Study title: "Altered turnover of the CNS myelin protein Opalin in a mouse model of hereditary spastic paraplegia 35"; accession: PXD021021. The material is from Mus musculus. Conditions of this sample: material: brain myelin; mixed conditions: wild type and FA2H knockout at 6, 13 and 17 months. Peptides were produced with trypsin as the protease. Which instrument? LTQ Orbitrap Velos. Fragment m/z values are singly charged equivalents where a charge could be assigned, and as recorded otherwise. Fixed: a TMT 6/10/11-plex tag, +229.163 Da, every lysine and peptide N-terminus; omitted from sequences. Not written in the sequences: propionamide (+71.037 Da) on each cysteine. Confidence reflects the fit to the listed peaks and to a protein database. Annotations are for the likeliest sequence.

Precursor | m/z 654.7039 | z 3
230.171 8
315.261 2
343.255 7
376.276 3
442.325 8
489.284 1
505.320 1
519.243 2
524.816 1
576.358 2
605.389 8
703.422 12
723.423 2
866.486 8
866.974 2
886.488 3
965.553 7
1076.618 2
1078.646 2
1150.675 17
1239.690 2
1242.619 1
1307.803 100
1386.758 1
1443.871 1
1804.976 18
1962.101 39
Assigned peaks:
376.276  y1 +K
505.320  y2 +E
576.358  y3 +A
723.423  y4 +F
886.488  y5 +Y
1443.871  y8 +KTV
519.243  b2 +CD
489.284  b4 2+ +KT
1076.618  b5 +V
1239.690  b6 +Y
1386.758  b7 +F
1962.101  precursor
230.171  tag ion
Matches:
  CDKTVYFAEK | 0.90
Formula: C81[13C]12H147N16[15N]3O24S | Monoisotopic mass: 1961.0901 Da | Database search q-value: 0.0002 | Protein match: Cysteine-rich protein 2 (Crip2, Q9DCT8) | Residues: 8-17 | Protein's organism: Mus musculus | Neutral mass: 1961.090 Da | Order taken from the database: C1-D2, K3-T4